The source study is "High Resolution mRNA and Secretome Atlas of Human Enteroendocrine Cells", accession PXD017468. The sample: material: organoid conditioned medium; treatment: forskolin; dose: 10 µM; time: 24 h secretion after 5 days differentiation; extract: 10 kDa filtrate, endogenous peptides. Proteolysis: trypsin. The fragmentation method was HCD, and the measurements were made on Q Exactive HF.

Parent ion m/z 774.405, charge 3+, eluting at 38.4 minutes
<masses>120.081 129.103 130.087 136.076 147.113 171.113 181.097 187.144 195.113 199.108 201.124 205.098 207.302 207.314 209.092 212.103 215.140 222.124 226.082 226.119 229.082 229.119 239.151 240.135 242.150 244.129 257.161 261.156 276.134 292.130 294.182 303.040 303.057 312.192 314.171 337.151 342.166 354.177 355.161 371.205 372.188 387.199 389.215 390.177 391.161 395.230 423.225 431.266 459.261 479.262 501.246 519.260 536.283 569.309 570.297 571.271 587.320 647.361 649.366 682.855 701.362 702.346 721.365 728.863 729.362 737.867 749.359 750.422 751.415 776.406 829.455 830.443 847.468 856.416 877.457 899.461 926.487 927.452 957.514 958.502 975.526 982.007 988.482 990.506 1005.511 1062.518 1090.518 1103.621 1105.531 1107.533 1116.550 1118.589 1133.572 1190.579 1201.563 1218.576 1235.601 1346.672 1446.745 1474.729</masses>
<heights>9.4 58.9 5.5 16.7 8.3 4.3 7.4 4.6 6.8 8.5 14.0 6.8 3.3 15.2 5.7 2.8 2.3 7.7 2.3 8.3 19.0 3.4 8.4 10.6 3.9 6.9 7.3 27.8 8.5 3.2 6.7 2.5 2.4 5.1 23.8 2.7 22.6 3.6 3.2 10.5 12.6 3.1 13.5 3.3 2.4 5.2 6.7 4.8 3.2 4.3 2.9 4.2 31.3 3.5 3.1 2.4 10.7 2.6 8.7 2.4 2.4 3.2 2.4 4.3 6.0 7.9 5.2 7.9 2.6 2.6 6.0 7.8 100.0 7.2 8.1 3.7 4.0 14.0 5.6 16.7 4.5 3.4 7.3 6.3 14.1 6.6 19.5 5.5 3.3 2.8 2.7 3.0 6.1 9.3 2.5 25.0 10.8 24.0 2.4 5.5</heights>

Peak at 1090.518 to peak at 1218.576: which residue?
The step is 128.058; glutamine (Q) has residue mass 128.059 and matches it.

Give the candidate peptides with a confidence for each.
(+42.01)-ADIQTERAYQKQPTIFQNK, 99%

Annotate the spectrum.
| m/z | ion |
|---|---|
| 120.081 | immonium F |
| 129.103 | y1-18 |
| 130.087 | y1-17 |
| 136.076 | immonium Y |
| 147.113 | y1 |
| 171.113 | int PT-28 |
| 181.097 | int PT-18 |
| 187.144 | int TI-28 |
| 195.113 | y3(2+) |
| 199.108 | int PT |
| 201.124 | int DI-28 |
| 215.140 | int TI |
| 226.119 | int QP |
| 229.082 | b2 |
| 229.119 | int DI |
| 242.150 | int IQ |
| 244.129 | y2-17 |
| 257.161 | int QK |
| 261.156 | y2 |
| 276.134 | int FQ |
| 292.130 | int YQ |
| 294.182 | int PTI-18 |
| 312.192 | int PTI |
| 314.171 | a3 |
| 342.166 | b3 |
| 371.205 | y3-18 |
| 372.188 | y3-17 |
| 387.199 | int TER |
| 389.215 | y3 |
| 390.177 | int FQN |
| 459.261 | int PTIF |
| 479.262 | y8-18(2+) |
| 519.260 | y4-17 |
| 536.283 | y4 |
| 571.271 | b5 |
| 587.320 | int PTIFQ |
| 649.366 | y5 |
| 701.362 | int PTIFQN |
| 728.863 | b12-18(2+) |
| 729.362 | b12-18(2+) 13C |
| 737.867 | b12(2+) |
| 750.422 | y6 |
| 829.455 | y7-18 |
| 830.443 | y7-17 |
| 847.468 | y7 |
| 856.416 | b7 |
| 899.461 | a8 |
| 926.487 | y15(2+) |
| 927.452 | b8 |
| 957.514 | y8-18 |
| 958.502 | y8-17 |
| 975.526 | y8 |
| 982.007 | y16-17(2+) |
| 1062.518 | a9 |
| 1090.518 | b9 |
| 1103.621 | y9 |
| 1190.579 | a10 |
| 1218.576 | b10 |
| 1346.672 | b11 |
| 1474.729 | b12 |

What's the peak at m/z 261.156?
At m/z 261.156: y2, corresponding to the last 2 residues (NK), charge 1+.

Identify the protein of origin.
Small ribosomal subunit protein uS17 (RPS11, P62280), residues 2 to 20.

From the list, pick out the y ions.
y1, y2, y3, y4, y5, y6, y7, y8, y9 and y15.